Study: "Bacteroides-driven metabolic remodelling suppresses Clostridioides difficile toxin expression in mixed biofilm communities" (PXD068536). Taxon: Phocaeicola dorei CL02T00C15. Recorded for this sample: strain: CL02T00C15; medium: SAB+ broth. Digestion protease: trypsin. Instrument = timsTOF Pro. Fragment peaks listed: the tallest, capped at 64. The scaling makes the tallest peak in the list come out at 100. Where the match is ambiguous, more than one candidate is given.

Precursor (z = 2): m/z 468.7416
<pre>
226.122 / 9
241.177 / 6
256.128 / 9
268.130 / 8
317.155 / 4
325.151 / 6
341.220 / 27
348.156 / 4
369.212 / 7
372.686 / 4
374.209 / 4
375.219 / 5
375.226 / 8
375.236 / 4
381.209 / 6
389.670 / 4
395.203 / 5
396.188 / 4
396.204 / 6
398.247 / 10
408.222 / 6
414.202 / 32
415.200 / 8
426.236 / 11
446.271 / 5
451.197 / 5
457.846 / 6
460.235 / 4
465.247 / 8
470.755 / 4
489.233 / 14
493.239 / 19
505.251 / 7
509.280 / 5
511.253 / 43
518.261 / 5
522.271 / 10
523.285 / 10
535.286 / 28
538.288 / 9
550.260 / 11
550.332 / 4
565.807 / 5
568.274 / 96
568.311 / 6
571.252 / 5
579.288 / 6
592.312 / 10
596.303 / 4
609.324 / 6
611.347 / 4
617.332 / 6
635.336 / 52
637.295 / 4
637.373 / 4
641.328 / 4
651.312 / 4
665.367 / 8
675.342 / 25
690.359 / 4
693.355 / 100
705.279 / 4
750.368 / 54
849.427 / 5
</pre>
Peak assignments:
ion	m/z
y3	375.226
y4	538.288
y5-H2O	617.332
y5	635.336
b6	675.342
y6	750.368
y7	849.427
Ranking:
- SVDPYLDK	90%
Modified residues: none; Calculated monoisotopic mass: 935.4600 Da; Bond coverage: 6 of 7; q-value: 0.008; Measured neutral mass: 935.469 Da; Order not shown by the fragments: D7-K8